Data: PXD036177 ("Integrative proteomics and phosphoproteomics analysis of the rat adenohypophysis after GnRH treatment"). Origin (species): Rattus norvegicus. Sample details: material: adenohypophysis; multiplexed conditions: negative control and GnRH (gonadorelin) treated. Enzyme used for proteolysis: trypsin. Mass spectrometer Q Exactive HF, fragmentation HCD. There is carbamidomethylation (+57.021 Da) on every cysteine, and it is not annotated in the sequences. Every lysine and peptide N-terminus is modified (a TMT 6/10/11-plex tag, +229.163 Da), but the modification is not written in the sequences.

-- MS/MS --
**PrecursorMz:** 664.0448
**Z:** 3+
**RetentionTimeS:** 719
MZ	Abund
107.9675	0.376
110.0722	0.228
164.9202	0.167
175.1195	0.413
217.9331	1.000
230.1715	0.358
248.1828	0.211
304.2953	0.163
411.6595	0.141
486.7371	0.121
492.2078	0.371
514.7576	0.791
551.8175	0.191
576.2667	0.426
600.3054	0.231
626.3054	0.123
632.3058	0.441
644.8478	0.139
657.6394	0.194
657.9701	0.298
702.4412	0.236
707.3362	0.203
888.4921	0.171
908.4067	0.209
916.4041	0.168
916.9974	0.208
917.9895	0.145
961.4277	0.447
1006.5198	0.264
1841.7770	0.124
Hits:
1. KDREDGEPQTK (likely, 65%)
2. TGSTRAASTARHLYLR (long shot, 10%)
Labelled peaks (best match): intact tag (230.1715), b5++ (551.8175), b7++ (644.8478), b2 (702.4412), y6 (888.4921)